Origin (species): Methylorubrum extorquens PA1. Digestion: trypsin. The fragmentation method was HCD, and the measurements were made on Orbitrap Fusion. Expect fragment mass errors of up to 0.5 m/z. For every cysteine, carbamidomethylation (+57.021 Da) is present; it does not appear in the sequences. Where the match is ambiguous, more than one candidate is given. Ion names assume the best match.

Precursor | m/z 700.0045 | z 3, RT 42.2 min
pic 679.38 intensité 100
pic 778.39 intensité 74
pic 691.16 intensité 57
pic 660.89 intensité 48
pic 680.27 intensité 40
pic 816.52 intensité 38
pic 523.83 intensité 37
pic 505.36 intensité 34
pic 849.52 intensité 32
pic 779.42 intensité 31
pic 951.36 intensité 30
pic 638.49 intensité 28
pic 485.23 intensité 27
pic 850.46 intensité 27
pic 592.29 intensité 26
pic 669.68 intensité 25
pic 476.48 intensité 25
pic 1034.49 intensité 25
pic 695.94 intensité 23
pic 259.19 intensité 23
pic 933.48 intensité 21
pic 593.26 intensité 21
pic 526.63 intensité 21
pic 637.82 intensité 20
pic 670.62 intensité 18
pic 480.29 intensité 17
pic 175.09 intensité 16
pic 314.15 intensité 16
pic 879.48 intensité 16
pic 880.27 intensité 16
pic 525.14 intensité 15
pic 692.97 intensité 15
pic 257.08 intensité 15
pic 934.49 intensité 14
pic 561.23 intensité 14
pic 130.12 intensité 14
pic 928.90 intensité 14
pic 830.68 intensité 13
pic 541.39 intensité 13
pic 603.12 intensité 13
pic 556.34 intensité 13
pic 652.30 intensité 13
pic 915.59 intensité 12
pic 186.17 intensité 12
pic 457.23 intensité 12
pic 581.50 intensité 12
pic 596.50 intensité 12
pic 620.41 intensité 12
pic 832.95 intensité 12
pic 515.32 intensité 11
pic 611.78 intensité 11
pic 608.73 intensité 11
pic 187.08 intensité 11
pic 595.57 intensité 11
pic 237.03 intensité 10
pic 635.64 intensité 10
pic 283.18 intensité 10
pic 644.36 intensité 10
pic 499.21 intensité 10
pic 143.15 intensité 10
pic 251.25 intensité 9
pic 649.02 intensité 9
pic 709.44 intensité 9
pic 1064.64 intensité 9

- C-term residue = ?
  Arginine, i.e. R.

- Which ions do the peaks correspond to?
  y1 = 175.09, y4 = 505.36, y5 = 592.29, y6 = 679.38, y7 = 778.39, y8 = 849.52, y10 = 1034.49, b2 = 251.25, b6 = 638.49, b9 = 951.36, b9^2 = 476.48, b10 = 1064.64, b11^2 = 561.23, b13^2 = 660.89, b9-18 = 933.48, b10-18^2 = 523.83, y6 isotope = 680.27, y7 isotope = 779.42, b9-18 isotope = 934.49

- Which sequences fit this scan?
  IHGSNEPDTIGQAVSSGCIR, probability 99%

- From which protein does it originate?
  L,D-transpeptidase (KEC54_14460, A0AAX3W9D0), residues 182 to 201; it is shared, with other genes numbering 2.